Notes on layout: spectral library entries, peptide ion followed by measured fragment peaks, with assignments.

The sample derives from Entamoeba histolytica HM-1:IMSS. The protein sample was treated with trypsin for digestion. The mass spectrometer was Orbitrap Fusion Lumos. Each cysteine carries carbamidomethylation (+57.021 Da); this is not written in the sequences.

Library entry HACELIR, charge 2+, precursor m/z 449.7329
101.071	1	?
102.055	2	imm(E)
110.071	100	imm(H)
112.087	2	imm(R-NH3)
115.087	1	?
116.071	2	?
120.081	9	?
129.102	8	?
130.086	2	?
133.043	2	imm(C(cam))
136.076	6	?
136.087	2	?
138.066	4	?
147.113	5	?
152.070	1	?
158.092	3	y1-NH3
164.082	3	?
173.128	2	?
175.119	21	y1
181.108	24	a2
185.165	2	?
197.128	1	?
209.103	33	b2
221.145	2	?
232.075	2	internal AC
244.213	10	?
246.127	4	?
248.160	2	?
249.160	1	?
260.114	5	?
265.155	2	?
271.177	3	y2-NH3
288.202	2	y2
290.081	2	internal CE
300.203	7	?
314.217	1	?
361.026	3	?
361.117	3	internal ACE
363.023	4	?
369.133	1	b3
384.260	1	y3-NH3
390.210	3	?
397.292	2	?
401.286	6	y3
403.165	4	internal CEL
417.200	2	?
417.702	3	?
440.726	7	parent-H2O++
467.839	1	?
474.201	3	internal ACEL
498.174	4	b4
516.252	1	?
519.252	1	?
530.330	6	y4
588.296	2	?
606.264	3	?
611.260	5	b5
670.388	2	?
673.336	1	y5-NH3
686.318	2	?
690.359	45	y5
724.342	1	b6
750.276	2	?
761.396	67	y6
Confidence: 0.99

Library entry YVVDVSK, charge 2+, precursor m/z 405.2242
86.096	9	?
91.054	1	?
102.055	2	?
110.071	2	?
119.049	1	?
120.081	2	?
129.102	11	y1-H2O
130.086	4	y1-NH3
136.076	100	imm(Y)
147.044	2	?
147.113	9	y1
171.149	1	internal VV-CO
175.119	3	?
187.108	4	internal VS
190.123	2	?
197.128	2	?
199.144	2	internal VV
215.103	6	internal VD
216.134	4	y2-H2O
218.118	1	?
231.113	1	?
234.145	24	y2
235.144	55	a2
244.213	5	?
253.093	2	?
263.139	8	b2
300.204	1	?
302.134	2	internal DVS
314.171	9	internal VVD
315.203	1	y3-H2O
333.213	16	y3
383.193	1	?
385.245	1	?
389.251	3	?
401.203	3	internal VDVS
413.240	1	internal VVDV
448.240	10	y4
502.334	2	?
529.297	2	y5-H2O
547.308	40	y5
646.376	15	y6
Confidence: 0.99

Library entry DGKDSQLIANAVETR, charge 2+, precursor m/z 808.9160
173.128	4	?
175.119	18	y1
175.144	10	?
186.124	10	internal GK
196.108	5	?
199.108	5	?
201.124	4	?
209.140	10	?
237.135	6	?
244.213	32	?
276.167	27	y2
283.140	19	b3-H2O
300.204	6	?
301.151	13	b3
304.161	6	?
331.125	5	internal DSQ
398.168	14	b4-H2O
405.210	15	y3
416.178	37	b4
444.210	5	internal DSQL
485.199	5	b5-H2O
503.210	13	b5
504.277	8	y4
520.237	8	?
575.314	15	y5
596.230	8	?
613.259	7	b6-H2O
614.247	5	b6-NH3
629.327	4	?
631.268	13	b6
665.327	4	?
672.332	4	y6-NH3
673.388	5	?
689.357	30	y6
716.355	7	a7
722.889	10	y13++
726.339	10	b7-H2O
727.330	5	b7-NH3
742.401	5	y14-H2O++
743.381	5	?
744.350	23	b7
751.400	13	y14++
760.394	100	y7
791.397	6	?
799.912	16	parent-H2O++
800.407	19	parent-NH3++
829.439	5	a8
839.417	5	b8-H2O
857.436	15	b8
873.478	94	y8
928.472	5	b9
955.449	4	?
974.475	4	?
986.562	71	y9
1074.552	21	?
1097.594	7	y10-NH3
1114.624	29	y10
1184.632	5	y11-NH3
1201.654	52	y11
1299.665	8	y12-NH3
1303.660	12	?
1316.680	53	y12
1380.602	8	?
1416.744	10	?
Confidence: 0.99

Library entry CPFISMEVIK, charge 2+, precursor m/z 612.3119
129.102	54	y1-H2O
130.065	7	?
130.086	39	y1-NH3
133.043	45	a1
136.076	55	?
139.087	14	?
143.118	7	?
147.113	65	y1
157.133	7	?
159.092	28	?
167.081	13	?
173.129	6	internal IS-CO
175.119	24	?
185.165	7	?
201.123	8	internal IS
207.113	12	?
213.069	24	?
215.139	5	?
217.134	26	internal PF-CO
219.080	6	internal SM
229.118	6	internal EV
230.096	24	a2
233.165	20	internal FI-CO
235.108	8	?
241.064	25	?
242.186	5	y2-H2O
244.213	75	?
245.128	25	internal PF
258.091	17	b2
260.197	38	y2
261.159	7	internal FI
300.203	42	?
348.122	22	internal SME
355.070	12	?
357.068	21	?
358.212	9	internal PFI
359.265	15	y3
360.134	7	?
388.131	10	?
405.159	79	b3
447.191	27	internal SMEV
461.205	6	internal ISME
488.308	10	y4
490.248	9	a4
518.243	15	b4
532.297	29	y9++
560.274	11	?
603.306	22	parent-H2O++
605.273	6	b5
608.276	6	?
619.349	13	y5
689.324	6	?
705.327	7	internal PFISME
706.380	100	y6
725.318	14	?
789.840	8	?
804.398	6	?
819.464	68	y7
847.346	12	b7-H2O
865.358	22	b7
946.414	10	b8-H2O
964.426	9	b8
966.531	63	y8
1063.587	15	y9
Confidence: 0.99